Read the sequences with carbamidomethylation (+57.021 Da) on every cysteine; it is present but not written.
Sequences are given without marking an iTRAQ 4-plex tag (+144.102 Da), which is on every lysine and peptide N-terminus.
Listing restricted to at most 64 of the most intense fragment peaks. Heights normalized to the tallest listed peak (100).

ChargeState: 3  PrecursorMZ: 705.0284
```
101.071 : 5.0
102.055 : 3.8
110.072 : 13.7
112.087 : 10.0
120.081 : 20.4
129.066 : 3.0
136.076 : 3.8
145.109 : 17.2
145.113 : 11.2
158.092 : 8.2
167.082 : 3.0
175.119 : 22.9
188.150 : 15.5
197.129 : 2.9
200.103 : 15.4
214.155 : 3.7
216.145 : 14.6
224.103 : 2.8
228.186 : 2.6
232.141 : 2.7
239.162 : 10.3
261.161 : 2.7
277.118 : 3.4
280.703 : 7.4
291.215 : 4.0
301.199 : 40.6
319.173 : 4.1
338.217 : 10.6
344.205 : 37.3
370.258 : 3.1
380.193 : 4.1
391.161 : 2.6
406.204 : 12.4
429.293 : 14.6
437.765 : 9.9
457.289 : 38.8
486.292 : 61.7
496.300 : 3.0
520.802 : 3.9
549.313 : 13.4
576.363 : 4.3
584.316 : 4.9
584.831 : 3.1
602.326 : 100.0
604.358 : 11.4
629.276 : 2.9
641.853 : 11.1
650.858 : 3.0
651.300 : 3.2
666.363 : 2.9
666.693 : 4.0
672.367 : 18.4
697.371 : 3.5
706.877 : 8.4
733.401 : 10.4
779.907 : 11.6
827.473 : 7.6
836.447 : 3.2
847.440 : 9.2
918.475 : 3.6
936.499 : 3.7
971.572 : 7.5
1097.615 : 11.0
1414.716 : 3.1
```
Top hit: AQLFENAGS[Phospho]PKPVSSGR
ID confidence: 0.99
Share of listed intensity explained: 75%; Cleavages seen: 14 of 16; Measured neutral mass: 2112.063 Da; Stretches of unproven order: G8-S9, P12-V13
Fragment annotation: y(1)+ 175.119 | y(2)+ 232.141 | y(3)+ 319.173 | y(4)+ 406.204 | y(6)+ 602.326 | y(7)++ 437.765 | y(8)+ 971.572 | y(8)++ 486.292 | b(1)+ 216.145 | b(2)+ 344.205 | b(3)+ 457.289 | b(4)+ 604.358 | b(5)+ 733.401 | b(6)+ 847.440 | b(7)+ 918.475 | y(1)-NH3+ 158.092 | y(6)-H2O+ 584.316 | y(9)-H3PO4++ 520.802 | y(10)-H3PO4+ 1097.615 | y(10)-H3PO4++ 549.313 | y(11)-H3PO4++ 584.831 | y(12)-H3PO4++ 641.853 | y(14)-H3PO4++ 779.907 | y(15)-H3PO4++ 836.447 | a(1)+ 188.150 | a(3)+ 429.293 | a(4)+ 576.363 | precursor-H3PO4+++ 672.367 | AG internal 129.066 | PV internal 197.129 | LF internal 261.161 | FE internal 277.118 | PK internal 370.258 | FEN internal 391.161 | imm. Q 101.071 | imm. E 102.055 | imm. R-NH3 112.087 | imm. F 120.081 | tag ion 145.109

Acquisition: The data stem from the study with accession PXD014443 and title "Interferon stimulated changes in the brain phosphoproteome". Source species: Mus musculus. Proteins were proteolysed with trypsin. Acquired on Q Exactive.